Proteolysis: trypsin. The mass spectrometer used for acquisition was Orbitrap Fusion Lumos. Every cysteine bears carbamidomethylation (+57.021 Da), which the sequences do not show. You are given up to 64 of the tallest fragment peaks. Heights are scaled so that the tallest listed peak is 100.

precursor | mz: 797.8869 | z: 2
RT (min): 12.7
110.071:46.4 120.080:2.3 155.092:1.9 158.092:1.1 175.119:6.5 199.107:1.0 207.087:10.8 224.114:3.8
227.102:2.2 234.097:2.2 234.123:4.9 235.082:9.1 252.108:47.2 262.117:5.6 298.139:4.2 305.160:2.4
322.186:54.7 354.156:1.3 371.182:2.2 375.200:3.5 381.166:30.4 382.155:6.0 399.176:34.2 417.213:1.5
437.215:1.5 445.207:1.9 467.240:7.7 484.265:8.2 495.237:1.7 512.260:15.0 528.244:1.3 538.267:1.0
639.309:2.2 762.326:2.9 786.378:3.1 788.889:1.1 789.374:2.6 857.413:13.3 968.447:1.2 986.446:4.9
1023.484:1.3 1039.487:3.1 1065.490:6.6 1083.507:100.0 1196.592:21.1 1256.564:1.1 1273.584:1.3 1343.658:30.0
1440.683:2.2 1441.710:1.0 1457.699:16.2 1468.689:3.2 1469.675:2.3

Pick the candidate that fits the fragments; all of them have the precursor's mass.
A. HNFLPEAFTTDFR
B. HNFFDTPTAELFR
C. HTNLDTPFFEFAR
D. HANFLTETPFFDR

(A)

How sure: 0.99
Fragment assignments:
  110.07 Imm-H
  120.08 Imm-F
  158.09 y1-NH3
  175.12 y1
  199.11 PE-CO internal
  224.11 a2
  227.10 PE internal
  234.10 b2-H2O
  234.12 NF-CO internal
  235.08 b2-NH3
  252.11 b2
  262.12 NF internal
  298.14 PEA internal
  305.16 y2-NH3
  322.19 y2
  371.18 a3
  375.20 NFL internal
  381.17 b3-H2O
  382.16 b3-NH3
  399.18 b3
  437.22 y3
  445.21 PEAF internal
  484.27 a4
  495.24 b4-NH3
  512.26 b4
  639.31 y5
  786.38 y6
  789.37 precursor-NH3++
  857.41 y7
  968.45 y8-H2O
  986.45 y8
  1039.49 b9-H2O
  1065.49 y9-H2O
  1083.51 y9
  1196.59 y10
  1256.56 b11-NH3
  1273.58 b11
  1343.66 y11
  1440.68 y12-NH3
  1457.70 y12